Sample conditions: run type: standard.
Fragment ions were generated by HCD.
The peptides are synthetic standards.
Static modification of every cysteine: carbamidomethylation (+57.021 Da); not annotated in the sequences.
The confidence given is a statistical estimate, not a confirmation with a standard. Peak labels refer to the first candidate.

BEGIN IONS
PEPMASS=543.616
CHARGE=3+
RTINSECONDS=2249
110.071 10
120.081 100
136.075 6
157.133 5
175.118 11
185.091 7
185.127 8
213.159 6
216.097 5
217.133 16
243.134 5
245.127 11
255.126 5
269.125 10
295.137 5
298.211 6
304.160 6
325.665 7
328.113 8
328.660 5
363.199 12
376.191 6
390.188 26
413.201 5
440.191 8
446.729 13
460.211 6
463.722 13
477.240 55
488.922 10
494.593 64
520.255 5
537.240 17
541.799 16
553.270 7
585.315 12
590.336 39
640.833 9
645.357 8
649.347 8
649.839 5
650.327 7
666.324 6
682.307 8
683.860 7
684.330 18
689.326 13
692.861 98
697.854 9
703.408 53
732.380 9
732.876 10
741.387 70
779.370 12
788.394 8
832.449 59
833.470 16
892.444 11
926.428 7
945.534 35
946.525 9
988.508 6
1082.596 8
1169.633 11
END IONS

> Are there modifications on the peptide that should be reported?
Negative.

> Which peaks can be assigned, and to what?
175.118 (y1 +R) | 363.199 (y3 +TS) | 477.240 (y4 +N) | 703.408 (y6 +LI) | 832.449 (y7 +E) | 945.534 (y8 +L) | 1082.596 (y9 +H) | 541.799 (y9^2) | 1169.633 (y10 +S) | 585.315 (y10^2) | 649.347 (y11^2 +Q) | 692.861 (y12^2 +S) | 741.387 (y13^2 +P) | 494.593 (y13^3) | 245.127 (b2 +FP) | 460.211 (b4 +SQ) | 926.428 (b8) | 463.722 (b8^2) | 520.255 (b9^2 +L) | 640.833 (y11-NH3^2) | 683.860 (y12-H2O^2) | 732.380 (y13-H2O^2) | 732.876 (y13-NH3^2) | 779.370 (b7-H2O) | 390.188 (b7-H2O^2) | 217.133 (a2) | 304.160 (a3) | 185.091 (internal-PS) | 216.097 (internal-SQ) | 243.134 (internal-LE) | 537.240 (internal-PSQSH) | 650.327 (internal-PSQSHL) | 110.071 (imm H) | 120.081 (imm F)

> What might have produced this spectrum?
FPSQSHLELINTSR (0.99)